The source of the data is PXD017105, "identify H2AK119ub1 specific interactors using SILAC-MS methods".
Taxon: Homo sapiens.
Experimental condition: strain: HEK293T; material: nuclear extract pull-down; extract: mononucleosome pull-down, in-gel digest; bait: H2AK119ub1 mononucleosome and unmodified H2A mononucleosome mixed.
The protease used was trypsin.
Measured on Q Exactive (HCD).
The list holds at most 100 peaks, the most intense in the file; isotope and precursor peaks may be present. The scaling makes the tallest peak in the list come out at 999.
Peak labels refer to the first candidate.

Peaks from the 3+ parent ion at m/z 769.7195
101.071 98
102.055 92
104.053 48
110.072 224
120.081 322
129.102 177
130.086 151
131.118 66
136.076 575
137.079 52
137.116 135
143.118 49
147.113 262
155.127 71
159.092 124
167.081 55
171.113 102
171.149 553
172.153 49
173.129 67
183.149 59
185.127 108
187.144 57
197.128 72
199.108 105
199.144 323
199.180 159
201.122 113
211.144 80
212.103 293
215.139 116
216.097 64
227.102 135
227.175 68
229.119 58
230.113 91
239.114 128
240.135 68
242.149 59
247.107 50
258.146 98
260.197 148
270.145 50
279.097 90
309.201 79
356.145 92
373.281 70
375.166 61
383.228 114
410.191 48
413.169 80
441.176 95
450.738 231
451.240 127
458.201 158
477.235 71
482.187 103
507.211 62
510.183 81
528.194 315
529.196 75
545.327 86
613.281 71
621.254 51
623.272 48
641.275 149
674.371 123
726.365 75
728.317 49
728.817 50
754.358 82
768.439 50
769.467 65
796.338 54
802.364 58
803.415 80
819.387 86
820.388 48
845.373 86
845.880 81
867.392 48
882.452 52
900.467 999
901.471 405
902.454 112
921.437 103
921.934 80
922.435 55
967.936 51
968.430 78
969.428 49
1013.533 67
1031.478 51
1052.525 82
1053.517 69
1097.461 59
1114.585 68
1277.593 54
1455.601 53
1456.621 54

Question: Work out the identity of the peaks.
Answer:
* 147.113 = y1
* 260.197 = y2
* 373.281 = y3
* 187.144 = y3++
* 545.327 = y5
* 674.371 = y6
* 803.415 = y7
* 900.467 = y8
* 450.738 = y8++
* 199.144 = b2
* 477.235 = b4
* 819.387 = b7
* 129.102 = y1-H2O
* 130.086 = y1-NH3
* 882.452 = y8-H2O
* 802.364 = b7-NH3
* 171.149 = a2
* 356.145 = internal-PEE
* 375.166 = internal-PNY
* 413.169 = internal-PEEG
* 441.176 = internal-DNPN
* 507.211 = internal-YDLD
* 528.194 = internal-PEEGD
* 641.275 = internal-PEEGDI
* 102.055 = imm(E)
* 136.076 = imm(Y)
* 137.079 = imm(Y) isotope
* 172.153 = a2 isotope
* 451.240 = y8++ isotope
* 529.196 = internal-PEEGD isotope
* 820.388 = b7 isotope
* 901.471 = y8 isotope

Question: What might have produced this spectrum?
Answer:
#1 VVYDLDNPNYTIPEEGDILK (confident)

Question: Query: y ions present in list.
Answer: y1, y2, y3, y5, y6, y7 and y8.

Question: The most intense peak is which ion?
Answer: m/z 900.467, ion y8, the last 8 residues (PEEGDILK), charge 1+.

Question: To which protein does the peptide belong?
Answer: Cytosolic carboxypeptidase 1 (AGTPBP1, Q9UPW5), residues 692 to 711.